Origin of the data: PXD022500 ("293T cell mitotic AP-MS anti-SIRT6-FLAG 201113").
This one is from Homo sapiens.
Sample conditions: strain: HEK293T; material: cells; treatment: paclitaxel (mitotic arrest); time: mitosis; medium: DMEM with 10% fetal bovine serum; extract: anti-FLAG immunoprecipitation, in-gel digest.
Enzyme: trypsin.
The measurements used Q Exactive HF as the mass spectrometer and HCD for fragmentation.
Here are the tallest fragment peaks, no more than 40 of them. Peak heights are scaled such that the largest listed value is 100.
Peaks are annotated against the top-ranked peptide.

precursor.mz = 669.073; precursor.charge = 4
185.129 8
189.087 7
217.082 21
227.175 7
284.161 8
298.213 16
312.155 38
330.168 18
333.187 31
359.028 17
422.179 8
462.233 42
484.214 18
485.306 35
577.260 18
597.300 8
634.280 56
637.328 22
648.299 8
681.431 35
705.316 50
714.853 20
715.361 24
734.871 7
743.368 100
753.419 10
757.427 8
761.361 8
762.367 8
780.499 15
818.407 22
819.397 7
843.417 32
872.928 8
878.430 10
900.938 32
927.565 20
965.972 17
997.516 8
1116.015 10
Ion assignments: 333.187 -> y3 +ASR, 462.233 -> y4 +E, 634.280 -> y5 +D(+57.02), 705.316 -> y6 +A, 818.407 -> y7 +L, 637.328 -> y11^2, 743.368 -> y13^2 +PD, 843.417 -> y15^2 +SL, 900.938 -> y16^2 +D, 1116.015 -> y19^2 +DWE, 217.082 -> b2 +DT, 330.168 -> b3 +I, 312.155 -> b3-18, 189.087 -> a2, 185.129 -> int(LA), 227.175 -> int(IL), 298.213 -> int(LAL), 484.214 -> int(PDRD), 597.300 -> int(PDRDL)
Best candidate: DTILDWEDSLPDRDLALAD(+57.02)EASR
Certainty: 70%
Next best: none in contention